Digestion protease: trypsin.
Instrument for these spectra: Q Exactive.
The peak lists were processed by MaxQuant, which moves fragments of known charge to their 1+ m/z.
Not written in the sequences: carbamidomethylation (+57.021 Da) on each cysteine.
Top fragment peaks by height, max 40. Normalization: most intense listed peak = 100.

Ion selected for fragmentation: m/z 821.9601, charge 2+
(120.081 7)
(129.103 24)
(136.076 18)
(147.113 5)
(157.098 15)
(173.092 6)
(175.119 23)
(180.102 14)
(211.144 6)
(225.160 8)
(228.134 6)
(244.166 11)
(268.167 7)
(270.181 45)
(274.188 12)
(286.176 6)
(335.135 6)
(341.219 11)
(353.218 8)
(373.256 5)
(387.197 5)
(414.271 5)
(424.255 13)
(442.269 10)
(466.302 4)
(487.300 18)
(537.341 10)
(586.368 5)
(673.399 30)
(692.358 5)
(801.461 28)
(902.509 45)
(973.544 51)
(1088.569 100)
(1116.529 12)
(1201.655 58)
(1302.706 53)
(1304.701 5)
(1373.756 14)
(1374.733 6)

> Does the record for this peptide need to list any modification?
None to report.

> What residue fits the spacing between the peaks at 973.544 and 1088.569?
The two peaks differ by 115.025; this matches aspartate (D), residue mass 115.027.

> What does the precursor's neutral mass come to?
Mass (neutral) 1641.906 Da, computed as (m/z − 1.00728) × 2.

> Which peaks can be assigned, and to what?
1088.57 y10+ | 1201.66 y11+ | 1302.71 y12+ | 973.54 y9+ | 270.18 b3+ | 902.51 y8+ | 673.40 y6+ | 801.46 y7+ | 129.10 a2+ | 175.12 y1+ | 487.30 y4+ | 157.10 b2+ | 1373.76 y13+ | 424.26 b5-H2O+ | 274.19 y2+ | 341.22 b4+ | 537.34 b6-H2O+ | 442.27 b5+ | 268.17 int LAT-H2O | 286.18 int LAT | 173.09 int AT | 586.37 y5+ | 414.27 a5+ | 373.26 y3+

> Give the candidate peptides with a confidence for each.
1. GVLATLDATQSVNVVR: 99%